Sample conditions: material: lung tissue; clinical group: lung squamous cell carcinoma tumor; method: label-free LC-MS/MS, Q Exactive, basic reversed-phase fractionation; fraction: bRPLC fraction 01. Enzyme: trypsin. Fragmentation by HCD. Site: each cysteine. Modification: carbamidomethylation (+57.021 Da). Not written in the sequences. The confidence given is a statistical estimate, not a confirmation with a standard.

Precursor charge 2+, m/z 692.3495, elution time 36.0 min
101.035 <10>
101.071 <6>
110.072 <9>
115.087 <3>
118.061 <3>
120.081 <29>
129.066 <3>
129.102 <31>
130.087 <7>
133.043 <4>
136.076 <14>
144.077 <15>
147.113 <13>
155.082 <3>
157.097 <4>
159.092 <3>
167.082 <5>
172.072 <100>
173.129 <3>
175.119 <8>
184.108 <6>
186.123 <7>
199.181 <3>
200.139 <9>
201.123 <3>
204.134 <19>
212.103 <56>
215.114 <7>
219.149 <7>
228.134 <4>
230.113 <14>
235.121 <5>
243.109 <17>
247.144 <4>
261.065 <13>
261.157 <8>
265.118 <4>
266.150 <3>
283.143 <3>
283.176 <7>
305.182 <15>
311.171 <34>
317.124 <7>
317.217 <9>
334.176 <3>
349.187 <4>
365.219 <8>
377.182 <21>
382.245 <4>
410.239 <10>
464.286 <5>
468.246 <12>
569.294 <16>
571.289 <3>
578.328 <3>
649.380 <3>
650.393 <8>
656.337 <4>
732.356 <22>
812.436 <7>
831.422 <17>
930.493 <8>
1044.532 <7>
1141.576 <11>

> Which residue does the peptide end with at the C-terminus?
Lysine (K).

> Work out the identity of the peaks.
147.113 is y1 +K | 204.134 is y2 +G | 305.182 is y3 +T | 468.246 is y4 +Y | 569.294 is y5 +T | 732.356 is y6 +Y | 831.422 is y7 +V | 930.493 is y8 +V | 1044.532 is y9 +N | 101.035 is b1 +[+43.0058]-G | 172.072 is b2 +A | 243.109 is b3 +A | 129.102 is y1-H2O | 130.087 is y1-NH3 | 186.123 is y2-H2O | 144.077 is a2 | 215.114 is a3 | 184.108 is internal PN-CO | 212.103 is internal PN | 265.118 is internal YT | 283.143 is internal APN | 311.171 is internal PNV | 410.239 is internal PNVV | 136.076 is immonium Y

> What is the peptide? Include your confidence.
- [+43.0058]-GAAPNVVYTYTGK [high, 99%]

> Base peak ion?
m/z 172.072 is labelled b2, which refers to the first 2 residues (GA), charge 1+.

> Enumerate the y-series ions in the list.
y1, y2, y3, y4, y5, y6, y7, y8 and y9.

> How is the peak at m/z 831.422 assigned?
Peak m/z 831.422 -> y7: the last 7 residues (VYTYTGK), charge 1+.